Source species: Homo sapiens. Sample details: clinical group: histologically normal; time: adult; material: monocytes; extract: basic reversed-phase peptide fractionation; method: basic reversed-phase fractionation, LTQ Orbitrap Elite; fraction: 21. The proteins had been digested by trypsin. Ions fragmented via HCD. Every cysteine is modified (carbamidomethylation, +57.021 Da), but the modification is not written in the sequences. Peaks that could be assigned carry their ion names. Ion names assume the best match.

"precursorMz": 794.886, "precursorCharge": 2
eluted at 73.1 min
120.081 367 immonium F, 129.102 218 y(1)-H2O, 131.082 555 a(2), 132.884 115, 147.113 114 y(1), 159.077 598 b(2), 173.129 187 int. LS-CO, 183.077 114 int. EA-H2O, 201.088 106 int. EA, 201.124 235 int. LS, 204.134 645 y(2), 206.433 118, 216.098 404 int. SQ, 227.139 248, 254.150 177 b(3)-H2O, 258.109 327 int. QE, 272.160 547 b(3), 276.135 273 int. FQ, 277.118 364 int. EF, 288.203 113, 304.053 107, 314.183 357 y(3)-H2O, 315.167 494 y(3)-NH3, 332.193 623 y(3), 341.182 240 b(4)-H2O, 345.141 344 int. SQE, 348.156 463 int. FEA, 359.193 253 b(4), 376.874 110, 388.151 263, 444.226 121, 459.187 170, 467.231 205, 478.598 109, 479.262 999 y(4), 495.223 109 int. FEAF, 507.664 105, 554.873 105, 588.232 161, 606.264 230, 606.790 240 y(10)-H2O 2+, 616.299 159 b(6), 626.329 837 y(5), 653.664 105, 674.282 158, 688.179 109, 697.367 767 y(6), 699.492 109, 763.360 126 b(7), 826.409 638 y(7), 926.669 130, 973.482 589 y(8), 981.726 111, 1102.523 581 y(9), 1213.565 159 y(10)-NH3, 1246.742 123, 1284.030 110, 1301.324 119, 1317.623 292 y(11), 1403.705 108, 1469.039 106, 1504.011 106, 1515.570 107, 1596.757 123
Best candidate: SALSQEFEAFFQGK
P(correct): 0.99
Next best: none close
Chemical formula: C73H105N17O23
Theoretical neutral mass: 1587.7569 Da
Explained intensity: 78%
Protein's organism: Homo sapiens
Observed mass: 1587.757 Da